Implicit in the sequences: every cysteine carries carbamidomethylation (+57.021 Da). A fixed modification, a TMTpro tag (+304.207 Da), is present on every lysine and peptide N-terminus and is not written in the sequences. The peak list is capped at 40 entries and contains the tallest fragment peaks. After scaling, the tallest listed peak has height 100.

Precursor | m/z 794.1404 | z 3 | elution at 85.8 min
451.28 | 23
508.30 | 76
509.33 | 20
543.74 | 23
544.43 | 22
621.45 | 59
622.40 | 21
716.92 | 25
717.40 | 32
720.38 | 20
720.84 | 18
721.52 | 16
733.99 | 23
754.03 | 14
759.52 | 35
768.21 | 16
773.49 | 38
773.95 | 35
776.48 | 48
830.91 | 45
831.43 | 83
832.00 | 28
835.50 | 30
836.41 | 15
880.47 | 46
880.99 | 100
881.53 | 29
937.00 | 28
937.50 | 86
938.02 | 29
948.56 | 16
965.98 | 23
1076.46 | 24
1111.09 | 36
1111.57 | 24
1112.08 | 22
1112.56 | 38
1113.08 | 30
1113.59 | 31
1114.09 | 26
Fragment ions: 451.28 y1, 508.30 y2, 621.45 y3, 720.38 y4, 835.50 y5, 948.56 y6, 1076.46 y7, 543.74 b4^2, 717.40 b7^2, 773.49 b8^2, 831.43 b9^2, 880.99 b10^2, 937.50 b11^2, 965.98 b12^2, 509.33 y2 iso1, 622.40 y3 iso1, 836.41 y5 iso1
Peptide call: KYADAFQLDVLGK (almost certain, 99%)
Modified residues: only the fixed ones; Bond coverage: 8 of 12; Source protein: Proline--tRNA ligase (proS, A0A291QGY0); Position in protein: 419-431; Protein's organism: Streptomyces formicae; Neutral mass: 2379.399 Da; Order not shown by the fragments: K1-D4, A5-F6

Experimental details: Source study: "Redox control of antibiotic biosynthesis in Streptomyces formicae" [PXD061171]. Derived from Streptomyces formicae. Conditions of this sample: material: whole-cell biomass; medium: SFM agar; time: 5 days growth. Digestion: trypsin. For these measurements the instrument was Orbitrap Eclipse and fragmentation was done by CID. Low-resolution MS/MS; allow 0.5 m/z on fragment masses.